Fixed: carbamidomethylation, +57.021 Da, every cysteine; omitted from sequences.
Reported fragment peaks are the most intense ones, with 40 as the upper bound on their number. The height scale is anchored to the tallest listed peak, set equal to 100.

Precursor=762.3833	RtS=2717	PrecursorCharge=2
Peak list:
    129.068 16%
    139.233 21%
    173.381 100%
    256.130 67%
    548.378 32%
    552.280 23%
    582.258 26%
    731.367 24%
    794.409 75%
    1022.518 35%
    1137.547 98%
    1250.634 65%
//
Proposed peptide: SSVIDN(+0.98)LLEDYVR
Match probability: 85%
Also possible: nothing close
Modified residues: deamidation on N6 | Monoisotopic mass: 1522.7515 Da | Precursor error: +0.4 ppm | Bond coverage: 5 of 12 | Protein match: Dipeptide transport system permease protein DppB (dppB1, A0A0D8FY02) | Residues: 201-213 | Neutral mass: 1522.752 Da | Residues whose order the peaks leave open: S1-V3, N6-L7, L8-E9, D10-R13
Matched peaks:
* 256.130 = b3-H2O
* 552.280 = y4
* 794.409 = y6
* 1022.518 = y8
* 1137.547 = y9
* 1250.634 = y10

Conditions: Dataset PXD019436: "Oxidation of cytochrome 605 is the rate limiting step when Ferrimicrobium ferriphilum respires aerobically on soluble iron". The sample was prepared from Ferrimicrobium acidiphilum DSM 19497. The study asks which respiratory proteins let the acidophilic actinobacterium Ferrimicrobium acidiphilum oxidise extracellular ferrous iron, combining in situ absorbance kinetics on intact cells with genomic and proteomic analysis. For the proteome, a single cell pellet was digested and fractionated offline into 12 fractions, each analysed by LC-MS/MS. The sample: strain: DSM 19497; material: cells. Protease for the digest: trypsin. Setup: Orbitrap Fusion, HCD.